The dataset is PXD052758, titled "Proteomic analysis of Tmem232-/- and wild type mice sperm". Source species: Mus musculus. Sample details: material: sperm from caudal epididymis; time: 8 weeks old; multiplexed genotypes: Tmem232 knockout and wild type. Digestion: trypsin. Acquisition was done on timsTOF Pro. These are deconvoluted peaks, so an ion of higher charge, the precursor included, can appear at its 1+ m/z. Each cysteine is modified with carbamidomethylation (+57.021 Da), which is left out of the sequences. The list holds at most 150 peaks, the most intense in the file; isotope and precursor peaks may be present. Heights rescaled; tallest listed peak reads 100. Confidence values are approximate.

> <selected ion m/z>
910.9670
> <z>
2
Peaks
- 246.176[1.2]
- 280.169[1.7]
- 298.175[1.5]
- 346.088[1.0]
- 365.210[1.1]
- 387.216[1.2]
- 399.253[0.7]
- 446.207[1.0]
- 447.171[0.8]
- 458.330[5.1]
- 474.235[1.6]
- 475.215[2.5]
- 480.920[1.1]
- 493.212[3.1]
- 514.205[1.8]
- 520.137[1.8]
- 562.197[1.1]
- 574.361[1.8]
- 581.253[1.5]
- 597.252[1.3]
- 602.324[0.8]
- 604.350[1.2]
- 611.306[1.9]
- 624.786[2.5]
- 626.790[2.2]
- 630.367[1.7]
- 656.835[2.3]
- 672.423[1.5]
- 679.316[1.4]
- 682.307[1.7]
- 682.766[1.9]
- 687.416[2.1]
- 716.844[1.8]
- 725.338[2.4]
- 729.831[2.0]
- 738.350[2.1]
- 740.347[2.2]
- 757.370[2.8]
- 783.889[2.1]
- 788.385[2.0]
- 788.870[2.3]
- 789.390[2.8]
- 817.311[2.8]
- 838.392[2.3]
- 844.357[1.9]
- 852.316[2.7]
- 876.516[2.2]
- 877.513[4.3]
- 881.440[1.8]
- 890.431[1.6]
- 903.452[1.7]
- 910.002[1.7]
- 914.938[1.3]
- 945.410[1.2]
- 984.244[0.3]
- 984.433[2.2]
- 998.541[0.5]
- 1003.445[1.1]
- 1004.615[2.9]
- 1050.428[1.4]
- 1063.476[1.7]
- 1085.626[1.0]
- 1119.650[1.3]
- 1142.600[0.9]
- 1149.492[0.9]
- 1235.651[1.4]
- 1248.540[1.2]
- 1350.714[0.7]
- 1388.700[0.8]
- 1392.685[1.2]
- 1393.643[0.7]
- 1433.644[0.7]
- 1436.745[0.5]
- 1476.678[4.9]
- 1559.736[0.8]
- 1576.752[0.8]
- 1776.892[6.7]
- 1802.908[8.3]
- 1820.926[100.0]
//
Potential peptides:
- TPVSSDDDKGFVDLVVK | 99%
PTMs: none | Formula: C80H129N19O29 | Error: -0.5 ppm | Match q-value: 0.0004 | Protein match: NADH-cytochrome b5 reductase 3 (Cyb5r3, Q9DCN2) | Residues: 95-111 | Specificity: one end was not made by the enzyme
Ions assigned: 1820.926 parent, 458.330 y(4), 1476.678 b(14), 493.212 b(10)-NH3++, 1004.615 y(9), 817.311 b(8), 624.786 b(12)++, 876.516 y(8), 984.433 b(10)-H2O, 729.831 b(14)-H2O++, 788.385 b(15)++, 682.307 b(13)++, 280.169 b(3)-H2O, 298.175 b(3), 672.423 y(6), 1119.650 y(10), 246.176 y(2), 945.410 b(9), 1149.492 b(11), 1436.745 y(13)